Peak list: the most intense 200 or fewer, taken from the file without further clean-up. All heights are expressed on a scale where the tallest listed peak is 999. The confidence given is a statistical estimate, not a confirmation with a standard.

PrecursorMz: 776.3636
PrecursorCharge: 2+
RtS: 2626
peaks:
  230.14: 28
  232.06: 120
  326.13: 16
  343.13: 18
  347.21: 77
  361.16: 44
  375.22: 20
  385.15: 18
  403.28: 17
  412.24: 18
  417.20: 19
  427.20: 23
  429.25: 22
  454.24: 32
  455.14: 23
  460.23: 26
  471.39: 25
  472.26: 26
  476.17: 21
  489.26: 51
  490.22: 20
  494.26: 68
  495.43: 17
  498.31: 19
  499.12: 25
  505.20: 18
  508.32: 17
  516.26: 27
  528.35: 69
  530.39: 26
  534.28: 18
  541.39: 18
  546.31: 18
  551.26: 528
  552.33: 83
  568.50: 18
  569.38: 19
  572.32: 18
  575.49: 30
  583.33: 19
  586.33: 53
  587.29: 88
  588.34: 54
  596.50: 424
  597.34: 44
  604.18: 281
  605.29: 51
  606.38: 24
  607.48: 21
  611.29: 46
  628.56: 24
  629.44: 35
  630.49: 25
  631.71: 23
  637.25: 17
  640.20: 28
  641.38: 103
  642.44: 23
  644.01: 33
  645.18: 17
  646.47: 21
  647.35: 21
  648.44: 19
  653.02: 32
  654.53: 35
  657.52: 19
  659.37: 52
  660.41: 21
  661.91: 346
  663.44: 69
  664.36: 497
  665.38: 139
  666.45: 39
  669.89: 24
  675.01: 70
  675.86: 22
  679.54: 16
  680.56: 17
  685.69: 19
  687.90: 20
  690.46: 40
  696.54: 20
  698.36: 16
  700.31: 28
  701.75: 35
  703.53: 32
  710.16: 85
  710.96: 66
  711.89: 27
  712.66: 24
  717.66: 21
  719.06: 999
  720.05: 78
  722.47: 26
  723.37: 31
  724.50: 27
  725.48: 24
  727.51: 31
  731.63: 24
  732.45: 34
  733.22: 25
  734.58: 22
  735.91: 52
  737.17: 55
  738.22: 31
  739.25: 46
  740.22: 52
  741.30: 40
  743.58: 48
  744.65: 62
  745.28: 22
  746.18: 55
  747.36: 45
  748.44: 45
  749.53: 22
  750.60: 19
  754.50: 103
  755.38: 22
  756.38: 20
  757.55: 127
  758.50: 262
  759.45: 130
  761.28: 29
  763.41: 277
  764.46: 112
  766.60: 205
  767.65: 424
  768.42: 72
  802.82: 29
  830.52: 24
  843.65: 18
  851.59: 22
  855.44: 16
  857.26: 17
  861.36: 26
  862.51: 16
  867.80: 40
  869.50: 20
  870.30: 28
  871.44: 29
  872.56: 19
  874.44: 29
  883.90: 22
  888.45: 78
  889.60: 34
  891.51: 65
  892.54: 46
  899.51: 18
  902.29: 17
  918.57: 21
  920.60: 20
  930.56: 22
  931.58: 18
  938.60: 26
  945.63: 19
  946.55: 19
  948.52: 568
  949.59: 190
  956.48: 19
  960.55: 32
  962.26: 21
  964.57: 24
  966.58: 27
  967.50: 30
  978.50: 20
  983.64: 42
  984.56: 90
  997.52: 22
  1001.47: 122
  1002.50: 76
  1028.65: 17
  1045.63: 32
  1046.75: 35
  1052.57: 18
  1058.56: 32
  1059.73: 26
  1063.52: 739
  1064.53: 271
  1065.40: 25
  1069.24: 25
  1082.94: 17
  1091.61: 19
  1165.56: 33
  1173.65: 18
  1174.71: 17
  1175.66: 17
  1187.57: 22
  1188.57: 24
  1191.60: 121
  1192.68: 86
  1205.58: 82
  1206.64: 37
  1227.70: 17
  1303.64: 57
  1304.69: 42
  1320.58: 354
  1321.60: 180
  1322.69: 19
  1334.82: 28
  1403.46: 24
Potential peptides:
#1 DNMKDGQVLGFDGR: 99%
Calculated mass: 1550.7147 Da | Precursor mass error: -1.3 ppm | Share of listed intensity explained: 61% | Protein match: Xaa-Pro aminopeptidase (SAMN02745229_03737, A0A1M6EIM7) | Location: 118-131 | Species: Butyrivibrio fibrisolvens | Stretches of unproven order: G13-R14
Identified fragments:
230.14  b2
232.06  y2
347.21  y3
361.16  b3
472.26  b4-NH3
489.26  b4
490.22  b4 13C
494.26  y4
495.43  y4 13C
551.26  y5
552.33  y5 13C
587.29  b5-NH3 or y11-H2O 2+
596.50  y11 2+
604.18  b5
605.29  b5 13C
647.35  y6-NH3
661.91  y12 2+
664.36  y6
665.38  y6 13C
719.06  y13 2+
763.41  y7
764.46  y7 13C
767.65  precursor-H2O 2+
871.44  b8-NH3
872.56  b8-NH3 13C
874.44  y8-NH3
888.45  b8
889.60  b8 13C
891.51  y8
892.54  y8 13C
948.52  y9
949.59  y9 13C
1001.47  b9
1002.50  b9 13C
1058.56  b10
1059.73  b10 13C
1063.52  y10
1064.53  y10 13C
1187.57  b11-H2O
1188.57  b11-NH3
1191.60  y11
1192.68  y11 13C
1205.58  b11
1206.64  b11 13C
1303.64  b12-NH3
1320.58  b12
1321.60  b12 13C

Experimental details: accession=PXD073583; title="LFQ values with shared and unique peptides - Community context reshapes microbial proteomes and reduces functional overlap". Synthetic consortia of gut-derived bacteria were grown as single cultures, pairwise cultures and four-member communities in YCFA medium with wheat straw fiber or fructose as the carbon source. Proteomes of cell pellets and supernatants were profiled to test how community partners, versus carbon source, shape each species' protein abundance and functional overlap. Experimental condition: medium: YCFA medium. Proteolytic enzyme: trypsin. Precursor fragmentation: CID. Low-resolution MS/MS; allow 0.5 m/z on fragment masses.